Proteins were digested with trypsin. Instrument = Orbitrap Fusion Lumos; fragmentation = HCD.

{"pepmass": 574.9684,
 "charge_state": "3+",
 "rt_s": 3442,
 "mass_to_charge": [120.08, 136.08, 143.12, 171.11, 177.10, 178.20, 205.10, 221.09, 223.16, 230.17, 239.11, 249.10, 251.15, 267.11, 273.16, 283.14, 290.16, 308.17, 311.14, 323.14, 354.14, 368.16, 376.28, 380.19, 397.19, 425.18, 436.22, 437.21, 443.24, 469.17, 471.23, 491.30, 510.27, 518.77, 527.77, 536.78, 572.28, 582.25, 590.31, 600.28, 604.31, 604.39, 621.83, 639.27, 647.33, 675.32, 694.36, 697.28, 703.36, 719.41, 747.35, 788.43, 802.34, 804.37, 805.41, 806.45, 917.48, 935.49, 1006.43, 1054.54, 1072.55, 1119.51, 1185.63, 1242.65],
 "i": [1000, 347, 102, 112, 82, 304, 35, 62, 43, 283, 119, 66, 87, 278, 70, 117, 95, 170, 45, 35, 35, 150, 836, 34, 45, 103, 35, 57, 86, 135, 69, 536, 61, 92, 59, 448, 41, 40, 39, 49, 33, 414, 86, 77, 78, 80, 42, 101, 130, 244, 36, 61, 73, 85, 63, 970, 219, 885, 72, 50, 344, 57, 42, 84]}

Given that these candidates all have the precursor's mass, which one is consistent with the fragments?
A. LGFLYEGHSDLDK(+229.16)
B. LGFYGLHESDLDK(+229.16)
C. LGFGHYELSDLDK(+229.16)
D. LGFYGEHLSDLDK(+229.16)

B - LGFYGLHESDLDK(+229.16). Matches (b and y ions) = 9 for A, 15 for B, 11 for C and 13 for D.

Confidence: 99%
Peak identities: immonium F 120.08, immonium Y 136.08, a2 143.12, b2 171.11, internal GF-CO 177.10, internal GF 205.10, internal YG 221.09, internal LH-CO 223.16, cleaved tag 230.17, internal HE-CO 239.11, internal HE-H2O 249.10, internal LH 251.15, internal HE 267.11, internal FY-CO 283.14, internal GLH 308.17, internal FY 311.14, internal HES 354.14, internal GFY 368.16, y1 376.28, internal LHE 380.19, internal GFYG 425.18, internal GLHE 437.21, internal HESD 469.17, internal YGLH 471.23, y2 491.30, y7-H2O²⁺ 527.77, y7²⁺ 536.78, y3 604.39, y9²⁺ 621.83, y10-H2O²⁺ 694.36, y10²⁺ 703.36, y4 719.41, y5-H2O 788.43, y12²⁺ 805.41, y5 806.45, y6-H2O 917.48, y6 935.49, y7-H2O 1054.54, y7 1072.55, b10 1119.51, y8 1185.63, y9 1242.65